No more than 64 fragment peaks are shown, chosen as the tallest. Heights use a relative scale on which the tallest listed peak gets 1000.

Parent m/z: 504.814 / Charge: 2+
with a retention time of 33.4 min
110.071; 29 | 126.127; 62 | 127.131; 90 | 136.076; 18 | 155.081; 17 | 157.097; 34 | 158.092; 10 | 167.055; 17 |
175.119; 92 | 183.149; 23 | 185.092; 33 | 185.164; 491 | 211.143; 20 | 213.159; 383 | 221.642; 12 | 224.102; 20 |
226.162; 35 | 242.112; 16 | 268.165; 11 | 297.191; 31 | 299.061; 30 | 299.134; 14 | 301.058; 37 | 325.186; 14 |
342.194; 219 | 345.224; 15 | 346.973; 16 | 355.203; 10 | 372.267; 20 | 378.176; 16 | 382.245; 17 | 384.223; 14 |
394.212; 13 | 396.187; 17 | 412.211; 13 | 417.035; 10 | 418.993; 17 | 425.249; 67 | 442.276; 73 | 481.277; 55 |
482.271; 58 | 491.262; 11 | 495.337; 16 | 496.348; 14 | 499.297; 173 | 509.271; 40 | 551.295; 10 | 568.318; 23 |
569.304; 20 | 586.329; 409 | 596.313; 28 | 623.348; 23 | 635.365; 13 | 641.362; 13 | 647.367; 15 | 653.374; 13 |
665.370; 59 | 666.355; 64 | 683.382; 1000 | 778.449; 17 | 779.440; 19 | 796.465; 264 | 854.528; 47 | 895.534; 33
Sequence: LVLPSGPGIR
How sure: firm, 99%
PTMs: none; Intensity explained: 83%; Bond coverage: 8 of 9; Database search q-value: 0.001; From protein: biotin carboxylase (KCV87_34620, A0AA45R489); Species: Actinosynnema pretiosum; Observed mass: 1007.613 Da; Order not fixed by the main ion series: G8-I9
Fragment annotation: 683.382 y7, 185.164 a2, 586.329 y6, 213.159 b2, 796.465 y8, 342.194 y7^2, 499.297 y5, 175.119 y1, 442.276 y4, 425.249 y4-NH3, 666.355 y7-NH3, 665.370 y7-H2O, 482.271 y5-NH3, 509.271 int. PSGPGI, 157.097 int. PS-CO, 185.092 int. PS, 895.534 y9, 183.149 int. LP-CO, 568.318 y6-H2O, 211.143 int. LP, 224.102 int. PSG-H2O, 569.304 y6-NH3, 779.440 y8-NH3, 396.187 int. PSGPG, 155.081 int. GP, 778.449 y8-H2O, 242.112 int. PSG, 345.224 y3, 325.186 int. GPGI, 299.134 int. SGPG, 268.165 int. PGI, 158.092 y1-NH3

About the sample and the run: The sample analysed here came from Actinosynnema pretiosum. Experimental condition: strain: ATCC 31280; material: mycelium cell lysate; genotype: wild type; extract: photoaffinity probe pull-down, streptavidin enrichment; tmt mix: dead-YNE control probe (126) and QG-YNE AP-3 probe (127). The protease here was trypsin. MS2 spectra: HCD, acquired on Orbitrap Fusion Lumos.